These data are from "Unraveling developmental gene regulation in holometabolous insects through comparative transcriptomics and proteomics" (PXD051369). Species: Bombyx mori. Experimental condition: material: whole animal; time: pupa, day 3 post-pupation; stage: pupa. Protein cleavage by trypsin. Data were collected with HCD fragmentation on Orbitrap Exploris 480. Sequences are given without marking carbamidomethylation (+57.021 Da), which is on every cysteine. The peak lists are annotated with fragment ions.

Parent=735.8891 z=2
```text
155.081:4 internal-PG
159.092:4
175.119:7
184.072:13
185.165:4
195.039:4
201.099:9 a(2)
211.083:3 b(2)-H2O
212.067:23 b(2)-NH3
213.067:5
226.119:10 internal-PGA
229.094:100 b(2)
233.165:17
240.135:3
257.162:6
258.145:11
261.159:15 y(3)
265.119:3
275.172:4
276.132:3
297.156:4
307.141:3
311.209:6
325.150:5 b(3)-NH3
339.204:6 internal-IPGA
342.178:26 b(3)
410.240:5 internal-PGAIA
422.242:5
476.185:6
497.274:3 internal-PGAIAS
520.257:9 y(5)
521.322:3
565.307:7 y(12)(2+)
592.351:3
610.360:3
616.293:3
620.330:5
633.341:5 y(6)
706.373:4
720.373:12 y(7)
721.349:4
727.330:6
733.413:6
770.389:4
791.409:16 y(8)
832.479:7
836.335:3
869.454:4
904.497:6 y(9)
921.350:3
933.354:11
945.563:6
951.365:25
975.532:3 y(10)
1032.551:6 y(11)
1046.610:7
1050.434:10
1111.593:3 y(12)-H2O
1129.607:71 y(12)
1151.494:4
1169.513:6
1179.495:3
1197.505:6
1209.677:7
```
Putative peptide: NNIPGAIASLCVGGK, very high
Formula: C62H107N19O20S
Precursor error: -1.6 ppm
Explained intensity: 58%
Cleavages seen: 10 of 14
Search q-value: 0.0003
Measured neutral mass: 1469.764 Da